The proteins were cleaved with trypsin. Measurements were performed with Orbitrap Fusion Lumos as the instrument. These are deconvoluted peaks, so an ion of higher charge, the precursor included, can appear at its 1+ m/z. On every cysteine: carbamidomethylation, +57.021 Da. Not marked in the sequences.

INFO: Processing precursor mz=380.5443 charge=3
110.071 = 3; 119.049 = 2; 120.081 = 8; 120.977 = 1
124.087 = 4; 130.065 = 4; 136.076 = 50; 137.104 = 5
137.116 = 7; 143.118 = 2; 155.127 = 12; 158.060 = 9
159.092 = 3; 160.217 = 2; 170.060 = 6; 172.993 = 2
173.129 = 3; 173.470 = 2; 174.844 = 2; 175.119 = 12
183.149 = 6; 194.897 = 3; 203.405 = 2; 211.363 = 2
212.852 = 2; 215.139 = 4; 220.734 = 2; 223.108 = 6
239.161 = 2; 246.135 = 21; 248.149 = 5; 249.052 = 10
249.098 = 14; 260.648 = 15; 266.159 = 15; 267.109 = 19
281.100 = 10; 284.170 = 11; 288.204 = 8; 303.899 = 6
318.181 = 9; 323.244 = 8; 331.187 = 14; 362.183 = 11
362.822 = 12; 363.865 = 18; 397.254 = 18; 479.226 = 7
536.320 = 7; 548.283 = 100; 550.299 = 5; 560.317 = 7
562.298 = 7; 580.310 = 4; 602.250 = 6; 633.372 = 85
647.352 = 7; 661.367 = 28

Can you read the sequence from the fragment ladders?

The uncharged mass of the precursor at m/z 380.5443 (3+) is 1138.611 Da.

y ions: C-terminus first, starting mass water plus a proton (19.018):
y1 155.127: +136.109 = K(+8.01)
y2 284.170: +129.043 = E
y3 397.254: +113.084 = L/I
y4 560.317: +163.063 = Y
y5 647.352: +87.035 = S
Remaining mass between the last y ion and MH+: 492.27 = residues left unassigned

b series read N-terminus first; origin at a proton (1.007):
b2 267.109: +266.102 = possibly E + H
b(n) 580.310: +313.201 = residues left unassigned

Given the precursor mass, the b ion at 267.109 and the y ion at 647.352 break bonds that are 226.16 apart: perhaps L/I + L/I

So far the sequence reads <gap 266.102><gap 226.16>SYLEK[Label:13C(6)15N(2)], with masses in place of the unread parts. Read L as L or I.

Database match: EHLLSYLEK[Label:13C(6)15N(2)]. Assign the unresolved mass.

266.102 = EH (calculated 266.102)
226.16 = LL (calculated 226.168)
Its calculated mass is 1138.611 Da, and the precursor gives 1138.611.

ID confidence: 0.99
Labelled peaks: 155.13 [y1], 284.17 [y2], 397.25 [y3], 560.32 [y4], 647.35 [y5], 267.11 [b2], 580.31 [b5], 137.12 [y1-H2O], 266.16 [y2-H2O], 249.10 [b2-H2O], 362.18 [b3-H2O], 562.30 [b5-H2O], 110.07 [immonium H], 136.08 [immonium Y]